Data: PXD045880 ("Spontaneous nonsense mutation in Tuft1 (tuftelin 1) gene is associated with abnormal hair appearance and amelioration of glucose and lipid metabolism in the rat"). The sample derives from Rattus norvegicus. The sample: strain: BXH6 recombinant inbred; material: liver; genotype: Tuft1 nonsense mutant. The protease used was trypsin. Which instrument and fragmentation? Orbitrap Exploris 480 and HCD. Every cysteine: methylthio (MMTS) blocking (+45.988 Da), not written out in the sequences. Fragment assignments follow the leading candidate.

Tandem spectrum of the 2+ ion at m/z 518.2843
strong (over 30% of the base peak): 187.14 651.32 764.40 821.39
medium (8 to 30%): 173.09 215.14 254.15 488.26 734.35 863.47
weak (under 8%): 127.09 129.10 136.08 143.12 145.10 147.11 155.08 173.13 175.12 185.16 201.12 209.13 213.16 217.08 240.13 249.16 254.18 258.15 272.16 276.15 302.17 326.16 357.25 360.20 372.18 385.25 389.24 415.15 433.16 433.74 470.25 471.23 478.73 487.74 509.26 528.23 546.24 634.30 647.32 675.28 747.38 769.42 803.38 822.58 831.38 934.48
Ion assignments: 175.12 = y1 +R, 360.20 = y3 +GQ, 488.26 = y4 +Q, 651.32 = y5 +Y, 326.16 = y5(2+), 764.40 = y6 +L, 863.47 = y7 +V, 173.09 = b2 +AT, 272.16 = b3 +V, 385.25 = b4 +L, 470.25 = y4-H2O, 471.23 = y4-NH3, 634.30 = y5-NH3, 747.38 = y6-NH3, 155.08 = b2-H2O, 254.15 = b3-H2O, 145.10 = a2, 357.25 = a4, 136.08 = imm Y
Shortlist:
  ATVLYQGQR - 0.99
Modifications: none | Source protein: Beta-2-glycoprotein 1 (Apoh, P26644) | Residues: 223-231 | Protein's organism: Rattus norvegicus | Stretches of unproven order: A1-T2, G7-Q8